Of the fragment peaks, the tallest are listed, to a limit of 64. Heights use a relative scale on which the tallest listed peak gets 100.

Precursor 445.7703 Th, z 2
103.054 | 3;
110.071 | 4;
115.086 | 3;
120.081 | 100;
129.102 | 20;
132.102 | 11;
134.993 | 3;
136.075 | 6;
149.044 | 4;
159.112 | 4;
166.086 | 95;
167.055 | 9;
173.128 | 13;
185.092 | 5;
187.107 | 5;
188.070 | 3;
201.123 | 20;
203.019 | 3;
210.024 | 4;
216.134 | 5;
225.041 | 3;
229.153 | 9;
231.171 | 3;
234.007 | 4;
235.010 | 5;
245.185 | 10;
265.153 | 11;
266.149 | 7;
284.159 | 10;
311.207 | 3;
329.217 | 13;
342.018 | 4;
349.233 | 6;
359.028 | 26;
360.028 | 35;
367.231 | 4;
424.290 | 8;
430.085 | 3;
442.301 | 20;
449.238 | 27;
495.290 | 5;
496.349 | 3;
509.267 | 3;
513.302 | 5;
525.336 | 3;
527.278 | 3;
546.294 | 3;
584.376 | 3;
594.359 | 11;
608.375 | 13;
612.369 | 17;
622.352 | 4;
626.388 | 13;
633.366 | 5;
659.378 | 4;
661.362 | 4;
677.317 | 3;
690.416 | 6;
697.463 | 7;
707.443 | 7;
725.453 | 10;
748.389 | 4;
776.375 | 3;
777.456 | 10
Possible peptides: {"LSKIPSVF": "almost certain, 99%"}
Chemical formula: C43H71N9O11 | Precursor error: -1.4 ppm | Explained intensity: 59% | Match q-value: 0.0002 | Protein: Regulator of G-protein signaling 7 (RGS7, P49802) | Protein's organism: Homo sapiens | Order not fixed by the main ion series: L1-S2, P5-S6
Identified fragments: 166.086 y1 | 265.153 y2 | 449.238 y4 | 690.416 y6 | 201.123 b2 | 329.217 b3 | 442.301 b4 | 626.388 b6 | 725.453 b7 | 311.207 b3-H2O | 424.290 b4-H2O | 608.375 b6-H2O | 707.443 b7-H2O | 173.128 a2 | 697.463 a7 | 159.112 internal SV-CO | 185.092 internal PS | 187.107 internal SV | 216.134 internal SK | 266.149 internal PSV-H2O | 284.159 internal PSV | 120.081 imm. F

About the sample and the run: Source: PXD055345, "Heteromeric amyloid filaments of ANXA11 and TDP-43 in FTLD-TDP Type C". The biological material was derived from Homo sapiens. Proteolytic enzyme: chymotrypsin. These are HCD spectra acquired on Q Exactive Plus.